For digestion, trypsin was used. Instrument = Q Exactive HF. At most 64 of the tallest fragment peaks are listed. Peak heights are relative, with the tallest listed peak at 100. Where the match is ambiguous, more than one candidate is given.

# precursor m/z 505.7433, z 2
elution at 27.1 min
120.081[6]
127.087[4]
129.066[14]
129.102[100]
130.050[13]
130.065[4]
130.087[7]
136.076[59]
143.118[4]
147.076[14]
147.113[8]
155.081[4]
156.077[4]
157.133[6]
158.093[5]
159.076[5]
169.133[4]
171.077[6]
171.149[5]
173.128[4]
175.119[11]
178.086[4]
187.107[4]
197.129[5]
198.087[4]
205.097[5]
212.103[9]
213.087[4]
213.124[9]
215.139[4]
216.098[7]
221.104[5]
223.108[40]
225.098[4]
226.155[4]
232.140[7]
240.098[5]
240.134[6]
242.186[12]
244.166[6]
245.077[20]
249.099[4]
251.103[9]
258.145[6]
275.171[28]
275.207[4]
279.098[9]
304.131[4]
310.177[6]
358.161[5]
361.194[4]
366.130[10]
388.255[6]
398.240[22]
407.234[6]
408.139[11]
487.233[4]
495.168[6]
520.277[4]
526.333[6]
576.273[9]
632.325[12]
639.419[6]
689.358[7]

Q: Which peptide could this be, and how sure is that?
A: GASYDEIKQ [0.99]

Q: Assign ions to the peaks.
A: 136.076 is imm. Y; 275.171 is y2; 129.066 is b2; 147.076 is y1; 130.050 is y1-NH3; 632.325 is y5; 408.139 is int(YDE); 366.130 is int(SYD); 216.098 is b3; 495.168 is int(SYDE); 258.145 is y2-NH3; 388.255 is y3; 358.161 is int(DEI); 198.087 is b3-H2O

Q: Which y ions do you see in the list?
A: y1, y2, y3 and y5.

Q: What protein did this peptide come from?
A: Glyceraldehyde-3-phosphate dehydrogenase (IFM46972_04506, A0A8H3NNS8, Aspergillus udagawae), residues 291 to 299; number of other genes with the same peptide: 6.

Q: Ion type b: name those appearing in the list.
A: b2 and b3.

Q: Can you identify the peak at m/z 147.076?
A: The ion y1 accounts for m/z 147.076: the last residue (Q), charge 1+.